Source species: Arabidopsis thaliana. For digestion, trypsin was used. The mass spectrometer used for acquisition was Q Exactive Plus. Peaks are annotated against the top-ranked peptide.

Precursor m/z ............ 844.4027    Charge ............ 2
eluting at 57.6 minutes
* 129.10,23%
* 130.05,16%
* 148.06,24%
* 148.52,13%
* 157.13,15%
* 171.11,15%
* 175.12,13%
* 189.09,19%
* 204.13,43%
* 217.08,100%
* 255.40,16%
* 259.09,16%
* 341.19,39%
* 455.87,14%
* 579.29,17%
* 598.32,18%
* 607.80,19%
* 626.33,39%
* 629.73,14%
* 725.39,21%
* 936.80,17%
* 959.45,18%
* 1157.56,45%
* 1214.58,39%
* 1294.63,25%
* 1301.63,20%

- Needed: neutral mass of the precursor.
  The expression (m/z − 1.00728) × 2 evaluates to 1686.791 Da.

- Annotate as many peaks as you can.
  204.13 y2+ +GK
341.19 y3+ +H
626.33 y6+ +GDI
725.39 y7+ +V
1157.56 y11+
579.29 y11++
1214.58 y12+ +G
607.80 y12++
1301.63 y13+ +S
217.08 b2+ +SE
129.10 y1-H2O+
189.09 a2+
171.11 internal IG

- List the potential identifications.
  SEIGSGPTSM[+15.9949]VGDIHGK 0.99

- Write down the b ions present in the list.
  b2.

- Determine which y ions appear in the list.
  y2, y3, y6, y7, y11, y12 and y13.

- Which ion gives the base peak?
  m/z: 217.08 | Ion: b2+ | Description: the first 2 residues (SE), charge 1+